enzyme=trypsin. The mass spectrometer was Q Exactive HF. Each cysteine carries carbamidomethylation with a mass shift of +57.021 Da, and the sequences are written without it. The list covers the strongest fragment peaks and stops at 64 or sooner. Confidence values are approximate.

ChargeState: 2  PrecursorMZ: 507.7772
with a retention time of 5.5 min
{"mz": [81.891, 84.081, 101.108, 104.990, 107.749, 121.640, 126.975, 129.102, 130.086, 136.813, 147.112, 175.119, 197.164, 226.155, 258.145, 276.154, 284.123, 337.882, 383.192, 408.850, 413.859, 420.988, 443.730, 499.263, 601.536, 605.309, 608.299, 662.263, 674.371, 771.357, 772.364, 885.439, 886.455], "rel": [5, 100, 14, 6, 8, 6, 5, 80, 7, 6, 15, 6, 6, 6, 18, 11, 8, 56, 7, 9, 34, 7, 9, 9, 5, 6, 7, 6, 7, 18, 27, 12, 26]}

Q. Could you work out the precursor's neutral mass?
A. That works out to 1013.540 Da: (m/z − 1.00728) × 2.

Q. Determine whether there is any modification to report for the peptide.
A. No, there is none to report.

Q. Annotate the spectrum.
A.
- 84.081: imm(K-NH3)
- 101.108: a1
- 129.102: y1-H2O
- 130.086: y1-NH3
- 147.112: y1
- 226.155: b2
- 258.145: y2-H2O
- 276.154: y2
- 284.123: int. PDA
- 383.192: int. PDAV
- 443.730: y8++
- 499.263: precursor-NH3++
- 674.371: y6
- 772.364: y7-NH3
- 886.455: y8

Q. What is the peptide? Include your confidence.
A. KPDAVVEEK
Confidence: confident
Other contenders: n/a

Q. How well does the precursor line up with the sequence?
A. From the calculated m/z, 507.7769, an error of +0.5 ppm follows.

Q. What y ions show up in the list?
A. y1, y2, y6 and y8.